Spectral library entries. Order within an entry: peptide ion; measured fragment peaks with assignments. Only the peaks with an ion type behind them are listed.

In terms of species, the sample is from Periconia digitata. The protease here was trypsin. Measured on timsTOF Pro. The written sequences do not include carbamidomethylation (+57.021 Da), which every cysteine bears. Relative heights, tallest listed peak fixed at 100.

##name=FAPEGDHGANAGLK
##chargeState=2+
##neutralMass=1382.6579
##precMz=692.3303
idx|mass/charge|abundance|label
1|399.15|3|int(PEGD)
2|525.75|2|y11-H2O^2
3|630.35|6|y7
4|767.41|5|y8
5|882.43|3|y9
6|939.46|9|y10
7|1068.50|4|y11
8|1165.56|94|y12
9|1236.59|11|y13
10|1383.65|100|p
END
Confidence: 99%